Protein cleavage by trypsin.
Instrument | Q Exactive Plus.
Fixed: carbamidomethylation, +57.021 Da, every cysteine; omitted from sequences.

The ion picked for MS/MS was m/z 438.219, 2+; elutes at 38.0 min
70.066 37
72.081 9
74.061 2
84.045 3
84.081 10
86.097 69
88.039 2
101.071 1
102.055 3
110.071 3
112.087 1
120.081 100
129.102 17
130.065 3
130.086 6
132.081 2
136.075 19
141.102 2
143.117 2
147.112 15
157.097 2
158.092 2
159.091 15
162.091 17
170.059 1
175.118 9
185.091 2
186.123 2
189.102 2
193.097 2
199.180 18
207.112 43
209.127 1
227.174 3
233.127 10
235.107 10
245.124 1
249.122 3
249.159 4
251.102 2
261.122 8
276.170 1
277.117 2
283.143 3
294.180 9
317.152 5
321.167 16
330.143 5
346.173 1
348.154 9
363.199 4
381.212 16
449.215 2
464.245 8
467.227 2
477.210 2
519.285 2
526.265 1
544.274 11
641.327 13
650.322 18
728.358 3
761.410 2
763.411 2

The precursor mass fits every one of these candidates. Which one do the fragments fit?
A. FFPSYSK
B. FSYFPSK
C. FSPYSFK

C fits best.

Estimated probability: 99%
Fragment annotation:
imm(P): 70.066
imm(K-NH3): 84.081
imm(F): 120.081
y1-H2O: 129.102
y1-NH3: 130.086
imm(Y): 136.075
y1: 147.112
int. SP-CO: 157.097
int. SP: 185.091
a2: 207.112
int. PY-CO: 233.127
b2: 235.107
int. YS: 251.102
int. PY: 261.122
y2-H2O: 276.170
y2: 294.180
y5++: 321.167
int. SPY-H2O: 330.143
int. SPY: 348.154
y3-H2O: 363.199
y3: 381.212
b4-H2O: 477.210
y4-H2O: 526.265
y4: 544.274
y5: 641.327
y6: 728.358